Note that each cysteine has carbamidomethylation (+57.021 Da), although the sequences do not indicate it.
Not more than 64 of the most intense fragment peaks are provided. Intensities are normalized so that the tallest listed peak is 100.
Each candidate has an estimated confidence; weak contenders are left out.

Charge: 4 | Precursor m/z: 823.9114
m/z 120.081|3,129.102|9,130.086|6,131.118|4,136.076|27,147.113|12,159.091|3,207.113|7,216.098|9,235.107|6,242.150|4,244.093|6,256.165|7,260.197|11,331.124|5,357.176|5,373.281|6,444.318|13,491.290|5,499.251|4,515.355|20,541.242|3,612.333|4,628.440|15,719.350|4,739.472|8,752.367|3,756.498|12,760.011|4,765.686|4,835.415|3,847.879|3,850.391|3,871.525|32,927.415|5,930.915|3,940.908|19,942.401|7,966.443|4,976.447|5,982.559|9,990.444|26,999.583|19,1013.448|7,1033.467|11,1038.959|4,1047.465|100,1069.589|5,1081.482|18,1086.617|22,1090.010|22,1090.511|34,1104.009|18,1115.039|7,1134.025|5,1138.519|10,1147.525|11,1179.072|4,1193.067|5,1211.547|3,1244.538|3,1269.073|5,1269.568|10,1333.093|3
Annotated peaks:
129.102: y1-H2O
130.086: y1-NH3
136.076: imm(Y)
147.113: y1
207.113: a2
216.098: internal SQ
235.107: b2
242.150: internal QL
244.093: internal QD
256.165: internal LAA
260.197: y2
331.124: internal SQD
357.176: internal DQL
373.281: y3
444.318: y4
491.290: y9-H2O++
515.355: y5
541.242: b9++
628.440: y6
739.472: y7-NH3
756.498: y7
835.415: b7
847.879: b13++
871.525: y8
940.908: b15++
982.559: y9-NH3
990.444: b16++
999.583: y9
1038.959: b17-NH3++
1047.465: b17++
1069.589: y10-NH3
1081.482: b9
1086.617: y10
1104.009: b18++
1138.519: b19-H2O++
1147.525: b19++
1211.547: b20++
1244.538: b10
1269.073: b21++
1269.568: b21++ isotope
1333.093: b22++
Candidates, best first:
#1 YAELRAMMDYMYRGEVNISQDQLAALLK, near certain
Explained intensity: 77%; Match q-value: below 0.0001; Residues the ladder does not order: Y1-A2, E3-M7, M8-D9, M11-R13, G14-E15

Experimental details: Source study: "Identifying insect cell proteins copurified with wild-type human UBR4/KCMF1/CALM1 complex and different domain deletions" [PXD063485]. Species: Trichoplusia ni. Sample details: strain: High Five cells; material: purified recombinant human UBR4/KCMF1/CALM1 complex with copurified insect proteins; extract: HisTrap affinity and size-exclusion purification. Proteolytic enzyme: trypsin. Spectra were acquired by HCD fragmentation; the instrument was Orbitrap Exploris 480.